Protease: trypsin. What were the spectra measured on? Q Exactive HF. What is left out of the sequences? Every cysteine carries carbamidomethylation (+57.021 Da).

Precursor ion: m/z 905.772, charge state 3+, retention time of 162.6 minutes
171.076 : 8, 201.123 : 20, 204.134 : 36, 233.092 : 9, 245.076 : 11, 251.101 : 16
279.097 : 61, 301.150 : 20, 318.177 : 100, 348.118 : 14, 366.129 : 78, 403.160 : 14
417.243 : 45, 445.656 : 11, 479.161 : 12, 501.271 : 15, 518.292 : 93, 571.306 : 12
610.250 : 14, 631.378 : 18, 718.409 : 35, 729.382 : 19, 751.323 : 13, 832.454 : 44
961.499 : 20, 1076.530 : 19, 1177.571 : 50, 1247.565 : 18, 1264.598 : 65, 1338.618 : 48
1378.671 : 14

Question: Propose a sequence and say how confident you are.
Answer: YDSMLGTLKDVDISTDENSITVNGK (prob. 99%)

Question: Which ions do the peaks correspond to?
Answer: 204.134 is y2, 318.177 is y3, 417.243 is y4, 518.292 is y5, 631.378 is y6, 718.409 is y7, 832.454 is y8, 961.499 is y9, 1076.530 is y10, 1177.571 is y11, 1264.598 is y12, 279.097 is b2, 366.129 is b3, 610.250 is b5, 1338.618 is b12, 301.150 is y3-NH3, 501.271 is y5-NH3, 1247.565 is y12-NH3, 348.118 is b3-H2O, 479.161 is b4-H2O, 251.101 is a2, 201.123 is int IS, 245.076 is int DE

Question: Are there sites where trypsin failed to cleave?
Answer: 1: after K9.

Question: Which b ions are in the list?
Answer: b2, b3, b5 and b12.

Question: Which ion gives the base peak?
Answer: The peak at m/z 318.177 is assigned to y3, which represents the last 3 residues (NGK), charge 1+.